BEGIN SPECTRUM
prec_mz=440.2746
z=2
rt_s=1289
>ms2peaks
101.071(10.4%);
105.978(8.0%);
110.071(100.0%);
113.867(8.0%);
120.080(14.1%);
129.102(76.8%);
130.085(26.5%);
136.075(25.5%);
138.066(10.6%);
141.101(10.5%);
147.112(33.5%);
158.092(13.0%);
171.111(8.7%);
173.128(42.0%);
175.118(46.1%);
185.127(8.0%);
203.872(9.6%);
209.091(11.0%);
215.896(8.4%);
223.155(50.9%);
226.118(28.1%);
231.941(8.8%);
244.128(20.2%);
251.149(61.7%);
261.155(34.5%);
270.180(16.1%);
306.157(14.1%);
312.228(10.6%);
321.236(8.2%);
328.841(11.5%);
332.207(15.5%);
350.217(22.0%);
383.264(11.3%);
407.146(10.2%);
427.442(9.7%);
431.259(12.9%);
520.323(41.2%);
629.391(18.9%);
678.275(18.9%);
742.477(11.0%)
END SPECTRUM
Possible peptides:
* HIVVAVNK - fairly confident
Mods: none | Chemical formula: C40H70N12O10 | Theoretical neutral mass: 878.5338 Da | Precursor error: +1.0 ppm | Matched intensity: 63% | Bond coverage: 7 of 7 | Precursor neutral mass: 878.535 Da | Residues the ladder does not order: none
Explained peaks: y(1) at 147.112 | y(2) at 261.155 | y(4) at 431.259 | y(6) at 629.391 | y(7) at 742.477 | b(2) at 251.149 | b(3) at 350.217 | b(5) at 520.323 | y(1)-H2O at 129.102 | y(1)-NH3 at 130.085 | y(2)-NH3 at 244.128 | b(3)-H2O at 332.207 | a(2) at 223.155 | internal VA at 171.111 | internal VVA at 270.180 | internal IVV at 312.228 | internal IVVA at 383.264 | imm H at 110.071

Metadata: Proteolytic enzyme: trypsin. Instrument: Q Exactive HF-X.